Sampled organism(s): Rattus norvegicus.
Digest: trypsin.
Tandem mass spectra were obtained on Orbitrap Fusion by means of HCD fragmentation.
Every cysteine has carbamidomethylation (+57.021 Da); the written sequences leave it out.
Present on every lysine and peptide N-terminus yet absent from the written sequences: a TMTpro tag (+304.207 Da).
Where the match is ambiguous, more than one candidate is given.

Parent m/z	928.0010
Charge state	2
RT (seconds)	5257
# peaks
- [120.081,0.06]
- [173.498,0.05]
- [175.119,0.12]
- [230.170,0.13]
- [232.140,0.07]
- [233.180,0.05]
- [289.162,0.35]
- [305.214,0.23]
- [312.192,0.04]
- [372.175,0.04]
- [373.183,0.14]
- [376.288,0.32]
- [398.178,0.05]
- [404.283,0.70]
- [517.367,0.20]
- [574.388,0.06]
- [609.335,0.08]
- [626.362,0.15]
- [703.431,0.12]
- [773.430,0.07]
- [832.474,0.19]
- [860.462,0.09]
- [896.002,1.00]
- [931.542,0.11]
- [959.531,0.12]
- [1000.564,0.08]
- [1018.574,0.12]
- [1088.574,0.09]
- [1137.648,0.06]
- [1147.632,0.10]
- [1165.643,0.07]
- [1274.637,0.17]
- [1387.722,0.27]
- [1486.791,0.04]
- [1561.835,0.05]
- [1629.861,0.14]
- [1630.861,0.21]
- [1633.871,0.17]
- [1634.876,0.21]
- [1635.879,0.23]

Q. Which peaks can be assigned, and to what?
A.
y1 +R: 175.119
y2 +G: 232.140
b1 +V: 404.283
b2 +L: 517.367
b3 +G: 574.388
b4 +E: 703.431
b5 +E: 832.474
b6 +V: 931.542
b7 +S: 1018.574
b8 +F: 1165.643
y6-CH4SO: 626.362
y7-CH4SO: 773.430
y8-CH4SO: 860.462
y9-CH4SO: 959.531
y10-CH4SO: 1088.574
y12-CH4SO: 1274.637
y13-CH4SO: 1387.722
b7-H2O: 1000.564
b8-H2O: 1147.632
a1: 376.288
a8: 1137.648
precursor-CH4SO^2: 896.002
int PLT: 312.192
immonium F: 120.081
tag ion: 305.214

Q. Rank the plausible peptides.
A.
* VLGEEVSFPLTM(+15.99)GR, high, 99%

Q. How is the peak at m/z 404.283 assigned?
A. Peak at m/z 404.283, assigned b1: the first residue (V), charge 1+.